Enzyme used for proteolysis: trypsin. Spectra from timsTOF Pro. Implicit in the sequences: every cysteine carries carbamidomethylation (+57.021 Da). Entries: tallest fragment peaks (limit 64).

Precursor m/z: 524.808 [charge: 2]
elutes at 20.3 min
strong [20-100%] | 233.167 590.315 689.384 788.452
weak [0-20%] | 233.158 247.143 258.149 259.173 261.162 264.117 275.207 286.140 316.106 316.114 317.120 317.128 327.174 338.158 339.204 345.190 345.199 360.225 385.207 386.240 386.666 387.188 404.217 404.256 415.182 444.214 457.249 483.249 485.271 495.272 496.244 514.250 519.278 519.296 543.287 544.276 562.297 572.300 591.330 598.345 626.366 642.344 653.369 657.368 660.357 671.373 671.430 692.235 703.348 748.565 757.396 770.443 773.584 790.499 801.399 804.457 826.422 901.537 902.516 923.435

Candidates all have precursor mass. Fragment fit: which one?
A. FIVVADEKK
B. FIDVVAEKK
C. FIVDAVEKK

Choice A (FIVVADEKK).

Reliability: 0.99
Matched peaks: 788.452 y7, 689.384 y6, 590.315 y5, 233.167 a2, 519.278 y4, 901.537 y8, 770.443 y7-H2O, 261.162 b2, 286.140 int VAD, 360.225 b3, 404.256 y3, 386.240 y3-H2O, 415.182 int VADE, 671.373 y6-H2O, 345.199 y6^2+, 275.207 y2, 572.300 y5-H2O, 385.207 int VVAD, 902.516 b8, 316.114 int ADE